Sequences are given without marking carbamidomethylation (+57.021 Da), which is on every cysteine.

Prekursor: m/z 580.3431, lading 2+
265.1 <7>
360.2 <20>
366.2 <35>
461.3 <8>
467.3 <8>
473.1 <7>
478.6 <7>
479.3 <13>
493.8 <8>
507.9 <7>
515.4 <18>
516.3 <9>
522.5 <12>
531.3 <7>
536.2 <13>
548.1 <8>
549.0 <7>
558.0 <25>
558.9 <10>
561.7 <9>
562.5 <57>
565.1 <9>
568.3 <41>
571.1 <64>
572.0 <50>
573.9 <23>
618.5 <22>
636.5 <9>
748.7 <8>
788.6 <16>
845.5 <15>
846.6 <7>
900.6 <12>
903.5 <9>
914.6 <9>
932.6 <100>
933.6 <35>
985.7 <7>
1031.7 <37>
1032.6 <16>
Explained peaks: 531.3: y5; 618.5: y6 +S; 366.2: y7++ +L; 788.6: y8 +G; 845.5: y9 +G; 932.6: y10 +S; 1031.7: y11 +V; 985.7: b11; 914.6: y10-H2O; 571.1: precursor-H2O++; 846.6: y9 isotope; 933.6: y10 isotope; 1032.6: y11 isotope
Top hit: KVSGGLSSVAVR (0.99)
Elemental formula: C49H90N16O16; Calculated mass: 1158.6721 Da; Precursor mass error: -0.4 ppm; Cleavages seen: 8 of 11; Species: Staphylococcus aureus; Measured neutral mass: 1158.672 Da; Order taken from the database: S8-V11

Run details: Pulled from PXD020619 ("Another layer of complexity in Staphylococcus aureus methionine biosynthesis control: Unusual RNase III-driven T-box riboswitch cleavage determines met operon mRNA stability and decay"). Sampled organism(s): Staphylococcus aureus subsp. aureus str. Newman. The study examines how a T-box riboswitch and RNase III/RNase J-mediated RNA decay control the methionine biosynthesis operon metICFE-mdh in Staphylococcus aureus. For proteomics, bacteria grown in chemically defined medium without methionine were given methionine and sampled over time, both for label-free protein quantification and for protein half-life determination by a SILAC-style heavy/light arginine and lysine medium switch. Recorded for this sample: strain: Newman; material: cells; medium: chemically defined medium without methionine; treatment: methionine addition after methionine deprivation; dose: 10 mM methionine; time: 60 min after methionine addition; method: Orbitrap Elite, label-free. enzyme=trypsin. Fragmentation was carried out by CID. Low-resolution MS/MS; allow 0.5 m/z on fragment masses.